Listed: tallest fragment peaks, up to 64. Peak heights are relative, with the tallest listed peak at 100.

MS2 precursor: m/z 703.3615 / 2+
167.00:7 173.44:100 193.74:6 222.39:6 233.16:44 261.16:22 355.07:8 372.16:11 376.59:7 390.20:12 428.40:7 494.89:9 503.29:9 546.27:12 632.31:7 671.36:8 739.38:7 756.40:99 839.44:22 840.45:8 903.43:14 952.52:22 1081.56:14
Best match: FIELM[+15.9949]PLGEANR [90%]
Mods: oxidation on M5 | Calculated mass: 1404.7071 Da | Error: +0.9 ppm | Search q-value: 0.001 | Protein: GTP 3',8-cyclase (moaA, Q186S0) | Protein positions: 185-196 | Taxon: Clostridioides difficile | Observed mass: 1404.708 Da | Stretches of unproven order: F1-I2, P6-L7, G8-R12
Annotation: a2 233.16, b2 261.16, b3 390.20, b4 503.29, y5 546.27, b5-H2O 632.31, p-CH4SO²⁺ 671.36, y7-NH3 739.38, y7 756.40, y8-CH4SO 839.44, y8 903.43, y9-CH4SO 952.52, y10-CH4SO 1081.56

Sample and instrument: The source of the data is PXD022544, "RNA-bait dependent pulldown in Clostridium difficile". Source species: Clostridioides difficile 630. Bait RNAs coupled to adaptor-biotin streptavidin Dynabeads M-270; lysate applied, washed, eluted with LDS sample buffer; LC-MS/MS on Orbitrap Fusion. Sample details: strain: 630; material: cell lysate; extract: RNA-bait pull-down eluate (streptavidin beads). Protease for the digest: trypsin. Tandem mass spectra were obtained on Orbitrap Fusion by means of HCD fragmentation.